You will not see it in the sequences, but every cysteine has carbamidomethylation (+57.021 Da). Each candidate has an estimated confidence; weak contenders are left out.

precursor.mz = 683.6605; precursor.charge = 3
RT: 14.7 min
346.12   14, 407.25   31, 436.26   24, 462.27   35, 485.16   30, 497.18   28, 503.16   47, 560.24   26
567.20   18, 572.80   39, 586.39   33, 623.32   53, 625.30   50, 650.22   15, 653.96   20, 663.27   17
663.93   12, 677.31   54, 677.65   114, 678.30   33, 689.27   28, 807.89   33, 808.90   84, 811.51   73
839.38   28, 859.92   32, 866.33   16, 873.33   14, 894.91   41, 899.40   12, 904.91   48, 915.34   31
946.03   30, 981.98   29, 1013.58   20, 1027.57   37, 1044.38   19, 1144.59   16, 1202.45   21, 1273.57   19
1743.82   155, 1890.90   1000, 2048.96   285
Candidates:
  SAFEDEEVDSEPQPITKK [highly likely]
Modified residues: none
Monoisotopic mass: 2047.9586 Da
Precursor mass error: +0.5 ppm
Matched intensity: 65%
Backbone bonds with an ion: 6 of 17
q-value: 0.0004
Precursor neutral mass: 2047.960 Da
Order not shown by the fragments: S1-A2, D5-D9, S10-E11, P12-Q13, P14-K18
Fragment assignments: internal PQPI (436.26), y8-NH3²⁺ (462.27), y5 (586.39), prec-H2O³⁺ (677.65), y14²⁺ (807.89), y7 (811.51), y9 (1027.57), y15 (1743.82), y16 (1890.90), prec (2048.96)

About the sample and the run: The sample originates from Nicotiana benthamiana. The sample: material: leaf; treatment: TurboID-EYFP-p14 (bait); extract: streptavidin enrichment of biotinylated proteins; dose: 200 µM biotin; time: 40 h post-infiltration plus 6 h biotin; method: timsTOF Pro 2, DDA. Digestion protease: trypsin.